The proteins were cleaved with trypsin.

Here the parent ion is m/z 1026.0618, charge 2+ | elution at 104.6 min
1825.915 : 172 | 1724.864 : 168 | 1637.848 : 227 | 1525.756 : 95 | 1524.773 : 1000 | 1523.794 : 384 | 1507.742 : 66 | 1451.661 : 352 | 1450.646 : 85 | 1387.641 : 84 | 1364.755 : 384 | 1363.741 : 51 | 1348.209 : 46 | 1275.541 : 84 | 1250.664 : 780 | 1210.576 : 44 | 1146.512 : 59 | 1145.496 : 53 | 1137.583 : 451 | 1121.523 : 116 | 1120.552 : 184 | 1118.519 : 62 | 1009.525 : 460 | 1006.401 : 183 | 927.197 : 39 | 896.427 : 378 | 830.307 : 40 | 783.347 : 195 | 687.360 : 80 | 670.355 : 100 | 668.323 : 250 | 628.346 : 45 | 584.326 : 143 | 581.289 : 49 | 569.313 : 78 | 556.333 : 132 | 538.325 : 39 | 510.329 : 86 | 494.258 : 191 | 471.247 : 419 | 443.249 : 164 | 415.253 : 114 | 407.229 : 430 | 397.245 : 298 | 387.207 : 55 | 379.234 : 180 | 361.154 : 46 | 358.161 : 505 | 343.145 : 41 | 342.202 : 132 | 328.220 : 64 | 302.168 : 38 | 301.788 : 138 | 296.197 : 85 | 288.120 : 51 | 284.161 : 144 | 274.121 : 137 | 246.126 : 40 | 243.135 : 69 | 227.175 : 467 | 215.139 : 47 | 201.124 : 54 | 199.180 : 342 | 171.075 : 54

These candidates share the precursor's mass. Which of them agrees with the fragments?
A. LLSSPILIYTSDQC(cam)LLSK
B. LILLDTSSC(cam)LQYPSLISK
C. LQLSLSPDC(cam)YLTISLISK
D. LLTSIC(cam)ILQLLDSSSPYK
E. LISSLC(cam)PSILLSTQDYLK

Best fit: D

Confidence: very strong
Explained peaks:
ion	m/z
a2	199.180
int SI	201.124
int LT	215.139
b2	227.175
int IC(cam)-CO	246.126
int IC(cam)	274.121
int LTS-H2O	284.161
int LTS	302.168
b3	328.220
int LLD	342.202
int SIC(cam)-H2O	343.145
int SIC(cam)	361.154
int IC(cam)I	387.207
b4-H2O	397.245
y3	407.229
b4	415.253
y4	494.258
b5-H2O	510.329
y5	581.289
y6	668.323
b6-H2O	670.355
y7	783.347
y8	896.427
y9	1009.525
y10-NH3	1120.552
y10	1137.583
y11	1250.664
y12	1363.741
y13	1523.794